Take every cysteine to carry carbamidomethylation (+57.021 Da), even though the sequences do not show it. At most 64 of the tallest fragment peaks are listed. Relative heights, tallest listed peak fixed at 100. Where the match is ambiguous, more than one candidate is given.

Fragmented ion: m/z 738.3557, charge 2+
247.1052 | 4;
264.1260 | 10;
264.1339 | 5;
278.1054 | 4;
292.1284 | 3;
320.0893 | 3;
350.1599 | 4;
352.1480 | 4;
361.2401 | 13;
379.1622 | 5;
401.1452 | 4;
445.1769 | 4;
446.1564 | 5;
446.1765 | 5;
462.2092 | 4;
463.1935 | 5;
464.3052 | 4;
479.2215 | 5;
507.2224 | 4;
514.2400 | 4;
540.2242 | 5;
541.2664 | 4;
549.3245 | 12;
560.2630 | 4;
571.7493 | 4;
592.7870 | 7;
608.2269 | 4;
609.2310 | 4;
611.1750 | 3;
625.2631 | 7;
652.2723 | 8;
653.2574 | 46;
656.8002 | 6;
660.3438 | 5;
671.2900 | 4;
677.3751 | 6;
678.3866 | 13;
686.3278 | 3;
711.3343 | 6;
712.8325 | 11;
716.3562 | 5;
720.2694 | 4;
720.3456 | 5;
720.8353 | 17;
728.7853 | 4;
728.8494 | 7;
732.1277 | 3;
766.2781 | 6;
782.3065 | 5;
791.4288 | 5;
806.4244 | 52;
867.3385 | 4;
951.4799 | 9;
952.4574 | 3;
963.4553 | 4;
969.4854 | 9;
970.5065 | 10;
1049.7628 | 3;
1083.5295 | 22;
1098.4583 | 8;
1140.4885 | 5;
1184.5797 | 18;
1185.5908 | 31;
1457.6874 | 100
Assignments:
* 806.4244 = y7+
* 653.2574 = b5-NH3+
* 1083.5295 = y9+
* 1184.5797 = y10+
* 361.2401 = y3+
* 549.3245 = y5+
* 969.4854 = y8+
* 951.4799 = y8-H2O+
* 652.2723 = b5-H2O+
* 592.7870 = y10++
* 677.3751 = y6+
* 479.2215 = a4+
* 379.1622 = int. YTN
* 264.1339 = a2+
* 782.3065 = b6-NH3+
* 660.3438 = y6-NH3+
* 507.2224 = b4+
* 292.1284 = b2+
* 952.4574 = y8-NH3+
Top hit: QYTNYEQSTLTK 0.99
Theoretical neutral mass: 1474.6940 Da
Explained intensity: 40%
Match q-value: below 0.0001
Source protein: LemA protein (SAMN05444388_106140, A0A1M5Q0B3)
Position in protein: 56-67
Organism: Flavobacterium johnsoniae
Neutral mass: 1474.697 Da

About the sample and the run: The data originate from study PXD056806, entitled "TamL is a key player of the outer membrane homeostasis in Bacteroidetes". The sample analysed here came from Flavobacterium johnsoniae. Recorded for this sample: medium: CYE medium. Protease used: trypsin. The experiment used timsTOF Pro as its mass spectrometer.